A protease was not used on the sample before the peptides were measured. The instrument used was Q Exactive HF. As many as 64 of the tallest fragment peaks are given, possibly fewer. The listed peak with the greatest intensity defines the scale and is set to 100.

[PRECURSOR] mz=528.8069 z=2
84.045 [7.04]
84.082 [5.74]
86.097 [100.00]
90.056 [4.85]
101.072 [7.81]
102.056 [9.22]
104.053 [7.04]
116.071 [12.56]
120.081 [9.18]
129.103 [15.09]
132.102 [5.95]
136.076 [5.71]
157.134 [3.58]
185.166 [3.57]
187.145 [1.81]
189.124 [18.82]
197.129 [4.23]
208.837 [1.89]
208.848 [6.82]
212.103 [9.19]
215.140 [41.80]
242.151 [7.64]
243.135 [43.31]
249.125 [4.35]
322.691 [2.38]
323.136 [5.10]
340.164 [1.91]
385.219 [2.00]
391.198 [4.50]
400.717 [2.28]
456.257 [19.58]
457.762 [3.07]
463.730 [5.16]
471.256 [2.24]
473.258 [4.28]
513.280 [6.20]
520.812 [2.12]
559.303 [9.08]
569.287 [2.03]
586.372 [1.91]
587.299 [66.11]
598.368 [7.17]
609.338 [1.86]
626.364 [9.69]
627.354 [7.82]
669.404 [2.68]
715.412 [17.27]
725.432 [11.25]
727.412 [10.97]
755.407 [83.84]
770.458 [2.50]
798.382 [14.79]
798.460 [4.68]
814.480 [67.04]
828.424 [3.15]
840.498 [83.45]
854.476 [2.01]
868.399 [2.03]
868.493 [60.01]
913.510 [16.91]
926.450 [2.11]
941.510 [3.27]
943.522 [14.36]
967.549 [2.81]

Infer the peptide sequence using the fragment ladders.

Taking the precursor at m/z 528.8069 with its charge of 2+, we get a neutral mass of 1055.599 Da.

From the C-terminus, the y series, with water plus one proton (19.018) as its origin:
y1 90.056: +71.038 = A
y2 189.124: +99.068 = V
y(n) 586.372: +397.248 = a gap, not read here
y(n) 715.412: +129.040 = E
y(n) 814.480: +99.068 = V
y(n) 943.522: +129.042 = E
Difference between MH+ and the last y ion: 113.08 = L/I

b ions, from the N-terminus, starting at a proton (1.007):
b2 243.135: +242.128 = a gap that fits E + L/I, or K + N (order open)
b(n) 627.354: +384.219 = a gap, not read here
b(n) 755.407: +128.053 = Q
b(n) 868.493: +113.086 = L/I
The last b ion falls 170.10 short of MH+ minus water, which corresponds to a gap that fits A + V, or G + L/I (order open)

Between the cleavages of b 627.354 and y 586.372, by the precursor mass: 156.11 = R

Match: LEVERQIVA, calculated mass 1055.598 Da. These steps cannot tell L from I.

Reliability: almost certain, 99%
Labelled peaks: 84.045 -> E-H2O immonium, 86.097 -> L/I immonium, 90.056 -> y1, 101.072 -> Q immonium, 102.056 -> E immonium, 189.124 -> y2, 215.140 -> a2, 242.151 -> internal QI, 243.135 -> b2, 385.219 -> internal VER, 513.280 -> internal VERQ, 586.372 -> y5, 609.338 -> b5-H2O, 627.354 -> b5, 715.412 -> y6, 727.412 -> a6, 755.407 -> b6, 814.480 -> y7, 840.498 -> a7, 868.493 -> b7, 943.522 -> y8